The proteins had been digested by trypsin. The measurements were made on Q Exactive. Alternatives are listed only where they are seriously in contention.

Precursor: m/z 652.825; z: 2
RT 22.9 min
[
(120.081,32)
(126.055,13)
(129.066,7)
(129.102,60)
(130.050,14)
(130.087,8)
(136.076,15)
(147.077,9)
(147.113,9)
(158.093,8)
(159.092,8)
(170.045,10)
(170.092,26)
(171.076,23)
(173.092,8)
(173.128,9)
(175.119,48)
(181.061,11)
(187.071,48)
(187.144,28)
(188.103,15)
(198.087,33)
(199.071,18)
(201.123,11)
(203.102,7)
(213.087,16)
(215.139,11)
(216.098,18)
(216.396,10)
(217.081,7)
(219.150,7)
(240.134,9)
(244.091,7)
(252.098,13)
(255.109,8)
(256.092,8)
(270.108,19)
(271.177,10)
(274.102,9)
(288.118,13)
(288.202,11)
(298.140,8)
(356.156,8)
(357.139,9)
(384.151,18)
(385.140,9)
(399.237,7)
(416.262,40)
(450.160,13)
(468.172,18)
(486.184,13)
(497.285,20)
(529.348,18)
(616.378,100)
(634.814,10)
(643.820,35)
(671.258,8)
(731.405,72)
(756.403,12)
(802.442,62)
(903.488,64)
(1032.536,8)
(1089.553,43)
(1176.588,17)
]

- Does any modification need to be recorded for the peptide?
  None.

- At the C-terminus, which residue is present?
  R = arginine.

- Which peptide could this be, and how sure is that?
  - QSGETADSLGALR: confident

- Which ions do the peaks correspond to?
  * 175.12 = y1
* 288.20 = y2
* 416.26 = y4
* 529.35 = y5
* 616.38 = y6
* 731.41 = y7
* 802.44 = y8
* 903.49 = y9
* 1032.54 = y10
* 1089.55 = y11
* 1176.59 = y12
* 216.10 = b2
* 158.09 = y1-17
* 271.18 = y2-17
* 399.24 = y4-17
* 198.09 = b2-18
* 199.07 = b2-17
* 255.11 = b3-18
* 256.09 = b3-17
* 384.15 = b4-18
* 385.14 = b4-17
* 486.18 = b5-17
* 671.26 = b7-18
* 188.10 = a2
* 643.82 = prec-18^2
* 129.07 = internal-GA
* 173.09 = internal-TA
* 173.13 = internal-SL-28
* 187.07 = internal-GE
* 201.12 = internal-SL
* 270.11 = internal-GET-18
* 274.10 = internal-SGE
* 288.12 = internal-GET

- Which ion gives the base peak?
  m/z 616.378 corresponds to y6, i.e. the last 6 residues (SLGALR), charge 1+.

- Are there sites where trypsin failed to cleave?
  Missed sites: 0.

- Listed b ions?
  b2.

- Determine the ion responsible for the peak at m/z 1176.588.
  That's y12 at m/z 1176.588, in other words the last 12 residues (SGETADSLGALR), charge 1+.